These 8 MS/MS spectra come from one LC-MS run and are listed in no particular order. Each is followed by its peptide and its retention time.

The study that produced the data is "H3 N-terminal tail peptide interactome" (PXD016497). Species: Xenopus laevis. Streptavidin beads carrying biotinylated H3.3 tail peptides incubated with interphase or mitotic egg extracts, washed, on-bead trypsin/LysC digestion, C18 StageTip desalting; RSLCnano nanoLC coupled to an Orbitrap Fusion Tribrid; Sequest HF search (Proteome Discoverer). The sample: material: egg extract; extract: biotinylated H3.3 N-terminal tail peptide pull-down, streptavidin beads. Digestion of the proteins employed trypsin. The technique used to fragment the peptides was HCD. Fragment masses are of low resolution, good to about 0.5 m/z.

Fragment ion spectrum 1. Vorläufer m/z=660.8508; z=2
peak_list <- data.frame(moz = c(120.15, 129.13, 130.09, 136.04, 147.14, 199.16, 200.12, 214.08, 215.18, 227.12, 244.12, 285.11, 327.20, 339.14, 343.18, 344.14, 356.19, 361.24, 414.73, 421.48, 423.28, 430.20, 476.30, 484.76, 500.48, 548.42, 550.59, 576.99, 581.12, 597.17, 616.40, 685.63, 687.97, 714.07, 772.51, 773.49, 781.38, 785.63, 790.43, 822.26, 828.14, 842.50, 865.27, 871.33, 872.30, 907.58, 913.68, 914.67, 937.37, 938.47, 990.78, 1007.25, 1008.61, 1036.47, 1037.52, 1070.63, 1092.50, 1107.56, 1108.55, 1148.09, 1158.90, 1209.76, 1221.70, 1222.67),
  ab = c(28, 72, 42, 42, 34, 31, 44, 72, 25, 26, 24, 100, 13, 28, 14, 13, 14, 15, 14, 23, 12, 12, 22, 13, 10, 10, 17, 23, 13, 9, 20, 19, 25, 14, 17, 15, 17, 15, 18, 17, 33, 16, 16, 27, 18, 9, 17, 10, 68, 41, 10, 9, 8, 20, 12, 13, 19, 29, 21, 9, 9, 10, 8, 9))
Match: VNAVFQWDITK
Probability correct: 99%
Labelled peaks:
| m/z | ion |
|---|---|
| 285.11 | b3 |
| 129.13 | y1-H2O |
| 214.08 | b2 |
| 937.37 | y7 |
| 938.47 | y7 iso1 |
| 147.14 | y1 |
| 1107.56 | y9 |
| 120.15 | imm(F) |
| 476.30 | y4 |
| 1108.55 | y9 iso1 |
| 1036.47 | y8 |
| 790.43 | y6 |
| 361.24 | y3 |
| 343.18 | y3-H2O |
| 356.19 | a4 |
| 1037.52 | y8 iso1 |
| 1221.70 | y10 |
Retention time: 68.2 min

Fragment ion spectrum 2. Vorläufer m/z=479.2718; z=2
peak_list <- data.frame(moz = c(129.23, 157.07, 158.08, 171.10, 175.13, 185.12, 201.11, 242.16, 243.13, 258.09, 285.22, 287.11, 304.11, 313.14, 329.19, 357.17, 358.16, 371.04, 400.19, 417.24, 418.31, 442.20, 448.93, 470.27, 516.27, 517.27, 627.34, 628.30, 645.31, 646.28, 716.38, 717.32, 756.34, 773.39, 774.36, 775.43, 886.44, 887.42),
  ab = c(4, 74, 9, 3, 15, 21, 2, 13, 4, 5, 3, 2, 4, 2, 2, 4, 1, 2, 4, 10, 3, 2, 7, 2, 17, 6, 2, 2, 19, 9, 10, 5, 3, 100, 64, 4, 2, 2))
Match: ALGAEVLER
Probability correct: 99%
Labelled peaks:
| m/z | ion |
|---|---|
| 773.39 | y7 |
| 157.07 | a2 or y1-H2O |
| 774.36 | y7 iso1 |
| 185.12 | b2 |
| 645.31 | y5 |
| 516.27 | y4 |
| 175.13 | y1 |
| 242.16 | b3 |
| 716.38 | y6 |
| 417.24 | y3 |
| 646.28 | y5 iso1 |
| 517.27 | y4 iso1 |
| 717.32 | y6 iso1 |
| 304.11 | y2 |
| 400.19 | y3-NH3 |
| 418.31 | y3 iso1 |
| 285.22 | a4 |
| 756.34 | y7-NH3 |
| 627.34 | y5-H2O |
| 470.27 | parent-H2O^2 |
| 886.44 | y8 |
| 287.11 | y2-NH3 |
| 313.14 | b4 |
| 442.20 | b5 |
Retention time: 32.7 min

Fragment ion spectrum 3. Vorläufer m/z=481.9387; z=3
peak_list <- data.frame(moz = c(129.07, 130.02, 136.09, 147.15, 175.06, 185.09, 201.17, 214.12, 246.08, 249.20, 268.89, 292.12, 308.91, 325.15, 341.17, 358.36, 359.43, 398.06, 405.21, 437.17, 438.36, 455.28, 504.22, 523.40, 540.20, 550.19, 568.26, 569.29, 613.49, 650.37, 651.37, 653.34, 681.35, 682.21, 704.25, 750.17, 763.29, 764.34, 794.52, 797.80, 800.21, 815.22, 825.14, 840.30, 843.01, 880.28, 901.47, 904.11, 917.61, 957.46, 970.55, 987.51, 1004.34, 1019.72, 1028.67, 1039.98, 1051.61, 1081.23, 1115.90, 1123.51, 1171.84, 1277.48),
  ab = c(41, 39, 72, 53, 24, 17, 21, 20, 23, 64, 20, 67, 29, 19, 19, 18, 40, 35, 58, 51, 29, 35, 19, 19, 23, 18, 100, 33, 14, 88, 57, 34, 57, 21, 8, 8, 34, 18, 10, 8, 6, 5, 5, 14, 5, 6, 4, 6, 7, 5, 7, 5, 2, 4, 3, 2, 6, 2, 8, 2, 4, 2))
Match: EHMGLLLYQLVK
Probability correct: 99%
Labelled peaks:
| m/z | ion |
|---|---|
| 568.26 | b5 |
| 650.37 | y5 |
| 136.09 | imm(Y) |
| 249.20 | b2-H2O |
| 681.35 | b6 |
| 147.15 | y1 |
| 437.17 | b4-H2O |
| 129.07 | y1-H2O |
| 359.43 | y3 |
| 455.28 | b4 |
| 398.06 | b3 or b7^2 |
| 763.29 | y6 |
| 569.29 | b5 iso1 |
| 246.08 | y2 |
| 540.20 | a5 |
| 682.21 | b6 iso1 |
| 341.17 | b6^2 or y3-H2O |
| 764.34 | y6 iso1 |
| 550.19 | b5-H2O |
| 794.52 | b7 |
| 957.46 | b8 |
Retention time: 70.6 min

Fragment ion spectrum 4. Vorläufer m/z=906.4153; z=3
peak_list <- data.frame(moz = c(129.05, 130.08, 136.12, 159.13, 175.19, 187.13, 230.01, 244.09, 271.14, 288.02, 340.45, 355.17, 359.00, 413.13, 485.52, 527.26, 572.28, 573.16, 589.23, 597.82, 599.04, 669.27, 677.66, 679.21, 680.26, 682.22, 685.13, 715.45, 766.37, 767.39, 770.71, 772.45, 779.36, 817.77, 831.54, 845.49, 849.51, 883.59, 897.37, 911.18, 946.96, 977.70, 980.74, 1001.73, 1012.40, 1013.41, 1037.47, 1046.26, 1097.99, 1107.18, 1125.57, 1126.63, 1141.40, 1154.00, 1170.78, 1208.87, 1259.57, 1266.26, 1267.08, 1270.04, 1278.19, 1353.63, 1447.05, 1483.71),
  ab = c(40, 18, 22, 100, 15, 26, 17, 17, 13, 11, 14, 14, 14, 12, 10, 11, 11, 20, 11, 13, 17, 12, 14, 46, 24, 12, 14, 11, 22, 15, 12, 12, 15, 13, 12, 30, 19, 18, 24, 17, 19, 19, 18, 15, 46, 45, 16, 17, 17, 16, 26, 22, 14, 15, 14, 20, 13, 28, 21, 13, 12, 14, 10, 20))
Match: SVDGGDNIMMSKEDLLDMSPMYLR
Probability correct: 99%
Labelled peaks:
| m/z | ion |
|---|---|
| 159.13 | a2 |
| 1012.40 | y8 |
| 679.21 | y5 |
| 1266.26 | y22^2 |
| 187.13 | b2 |
| 1125.57 | y9 |
| 680.26 | y5 iso1 |
| 897.37 | y7 |
| 766.37 | y6 |
| 136.12 | imm(Y) |
| 1126.63 | y9 iso1 |
| 1208.87 | y21^2 |
| 849.51 | y14^2 |
| 980.74 | y16^2 |
| 911.18 | b17^2 |
| 1037.47 | y17^2 |
| 175.19 | y1 |
| 359.00 | b4 |
| 1353.63 | y11 |
| 271.14 | y2-NH3 |
| 288.02 | y2 |
Retention time: 90.9 min

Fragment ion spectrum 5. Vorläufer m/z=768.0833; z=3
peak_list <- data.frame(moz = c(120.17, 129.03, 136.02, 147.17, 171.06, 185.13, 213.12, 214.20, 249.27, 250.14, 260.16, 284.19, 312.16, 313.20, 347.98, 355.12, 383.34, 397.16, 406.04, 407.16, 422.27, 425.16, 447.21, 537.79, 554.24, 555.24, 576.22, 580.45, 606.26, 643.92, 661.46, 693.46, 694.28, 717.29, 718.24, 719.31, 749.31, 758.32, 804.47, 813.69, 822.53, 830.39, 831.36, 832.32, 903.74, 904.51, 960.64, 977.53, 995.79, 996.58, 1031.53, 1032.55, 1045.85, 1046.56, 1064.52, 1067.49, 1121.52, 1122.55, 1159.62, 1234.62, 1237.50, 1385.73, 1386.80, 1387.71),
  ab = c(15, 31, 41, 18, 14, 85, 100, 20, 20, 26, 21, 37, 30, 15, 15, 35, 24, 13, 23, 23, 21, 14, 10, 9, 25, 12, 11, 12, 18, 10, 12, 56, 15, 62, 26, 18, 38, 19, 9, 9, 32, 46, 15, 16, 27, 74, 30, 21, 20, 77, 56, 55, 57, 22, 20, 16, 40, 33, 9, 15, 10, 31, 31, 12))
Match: VLVALYEEPEKPNNALDFLK
Probability correct: 99%
Labelled peaks:
| m/z | ion |
|---|---|
| 213.12 | b2 |
| 185.13 | a2 |
| 1045.85 | y18^2 |
| 1031.53 | y9 |
| 693.46 | y12^2 |
| 136.02 | imm(Y) |
| 284.19 | a3 |
| 822.53 | y14^2 |
| 1386.80 | y12 iso1 |
| 129.03 | y1-H2O |
| 1385.73 | y12 |
| 312.16 | b3 |
| 960.64 | y16^2 |
| 903.74 | y15^2 |
| 383.34 | b4 |
| 260.16 | y2 |
| 995.79 | y17^2 |
| 758.32 | y13^2 |
| 147.17 | y1 |
| 120.17 | imm(F) |
| 580.45 | y10^2 |
| 1159.62 | y10 |
Retention time: 81.1 min

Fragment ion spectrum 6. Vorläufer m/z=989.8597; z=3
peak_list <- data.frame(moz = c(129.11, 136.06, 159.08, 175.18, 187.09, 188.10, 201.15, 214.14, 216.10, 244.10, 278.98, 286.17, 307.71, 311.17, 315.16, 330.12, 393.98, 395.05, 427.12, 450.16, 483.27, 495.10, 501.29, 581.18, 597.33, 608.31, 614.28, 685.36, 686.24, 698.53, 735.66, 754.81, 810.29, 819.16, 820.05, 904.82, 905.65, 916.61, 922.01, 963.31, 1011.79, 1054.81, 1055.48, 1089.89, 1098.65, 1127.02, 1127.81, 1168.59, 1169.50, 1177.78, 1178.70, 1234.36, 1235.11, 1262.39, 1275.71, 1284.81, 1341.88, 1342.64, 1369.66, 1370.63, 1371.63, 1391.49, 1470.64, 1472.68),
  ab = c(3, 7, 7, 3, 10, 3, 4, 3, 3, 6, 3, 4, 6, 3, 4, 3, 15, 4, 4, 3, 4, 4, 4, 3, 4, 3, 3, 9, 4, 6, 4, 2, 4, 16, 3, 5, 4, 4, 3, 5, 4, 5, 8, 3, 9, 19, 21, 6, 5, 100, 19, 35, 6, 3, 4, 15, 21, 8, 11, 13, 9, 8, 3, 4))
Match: SVVNTITGSSNVGDQLPTGQLSVVPWRR
Probability correct: 99%
Labelled peaks:
| m/z | ion |
|---|---|
| 1177.78 | y22^2 or b24^2 |
| 1234.36 | y23^2 |
| 1341.88 | y25^2 |
| 1127.02 | y21^2 |
| 819.16 | y14^2 |
| 1284.81 | y24^2 |
| 187.09 | b2 |
| 1098.65 | y20^2 |
| 1391.49 | y26^2 |
| 483.27 | b5-H2O |
| 286.17 | b3 |
| 1011.79 | y18^2 |
| 501.29 | b5 |
| 175.18 | y1 |
Retention time: 79.6 min

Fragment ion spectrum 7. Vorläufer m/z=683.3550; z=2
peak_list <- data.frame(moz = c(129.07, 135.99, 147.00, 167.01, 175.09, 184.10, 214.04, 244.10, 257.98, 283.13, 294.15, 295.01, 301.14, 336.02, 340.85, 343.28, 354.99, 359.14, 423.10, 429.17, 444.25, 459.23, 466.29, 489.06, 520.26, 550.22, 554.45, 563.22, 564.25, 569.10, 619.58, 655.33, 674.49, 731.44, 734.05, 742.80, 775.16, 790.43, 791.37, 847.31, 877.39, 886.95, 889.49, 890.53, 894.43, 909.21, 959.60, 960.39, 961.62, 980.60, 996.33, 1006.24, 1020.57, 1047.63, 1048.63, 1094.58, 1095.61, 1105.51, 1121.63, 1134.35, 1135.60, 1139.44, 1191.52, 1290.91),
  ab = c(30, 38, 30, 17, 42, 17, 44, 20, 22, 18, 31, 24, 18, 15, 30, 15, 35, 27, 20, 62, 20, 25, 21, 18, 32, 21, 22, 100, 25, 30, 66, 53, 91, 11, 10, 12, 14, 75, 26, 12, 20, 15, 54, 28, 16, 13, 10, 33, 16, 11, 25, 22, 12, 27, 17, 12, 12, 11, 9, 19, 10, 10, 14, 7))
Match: SSGSSAVVQPTAFK
Probability correct: 99%
Labelled peaks:
| m/z | ion |
|---|---|
| 563.22 | y5 |
| 674.49 | parent-H2O^2 |
| 790.43 | y7 |
| 889.49 | y8 |
| 214.04 | b3-H2O |
| 175.09 | b2 |
| 960.39 | y9 |
| 294.15 | y2 |
| 129.07 | y1-H2O |
| 147.00 | y1 or a2 |
| 890.53 | y8 iso1 |
| 1047.63 | y10 |
| 791.37 | y7 iso1 |
| 564.25 | y5 iso1 |
| 459.23 | b6-H2O |
| 466.29 | y4 |
| 1134.35 | y11 |
| 301.14 | b4-H2O |
| 1048.63 | y10 iso1 |
| 1191.52 | y12 |
Retention time: 28.5 min

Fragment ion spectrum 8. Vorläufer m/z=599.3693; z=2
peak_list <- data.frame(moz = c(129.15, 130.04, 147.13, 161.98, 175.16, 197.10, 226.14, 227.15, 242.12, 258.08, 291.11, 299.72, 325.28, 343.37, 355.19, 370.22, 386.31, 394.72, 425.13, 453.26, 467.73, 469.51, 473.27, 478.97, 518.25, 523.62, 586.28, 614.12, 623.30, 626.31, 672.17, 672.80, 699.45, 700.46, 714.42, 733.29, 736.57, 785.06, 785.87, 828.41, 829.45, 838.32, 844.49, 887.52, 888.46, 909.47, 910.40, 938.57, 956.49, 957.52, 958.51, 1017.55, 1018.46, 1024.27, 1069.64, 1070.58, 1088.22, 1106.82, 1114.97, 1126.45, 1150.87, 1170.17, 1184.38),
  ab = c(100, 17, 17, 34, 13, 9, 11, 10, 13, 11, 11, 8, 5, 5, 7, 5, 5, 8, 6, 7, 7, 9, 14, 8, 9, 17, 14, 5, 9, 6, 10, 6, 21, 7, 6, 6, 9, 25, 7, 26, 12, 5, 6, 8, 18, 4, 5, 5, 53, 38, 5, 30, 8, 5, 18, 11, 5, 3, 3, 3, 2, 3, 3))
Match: KIQEILAQVR
Probability correct: 99%
Labelled peaks:
| m/z | ion |
|---|---|
| 956.49 | y8 |
| 957.52 | y8 iso1 |
| 828.41 | y7 |
| 699.45 | y6 |
| 1069.64 | y9 |
| 586.28 | y5 |
| 473.27 | y4 |
| 175.16 | y1 |
| 242.12 | b2 |
| 829.45 | y7 iso1 |
| 1070.58 | y9 iso1 |
| 478.97 | y8^2 |
| 700.46 | y6 iso1 |
| 938.57 | y8-H2O |
| 370.22 | b3 |
Retention time: 30.7 min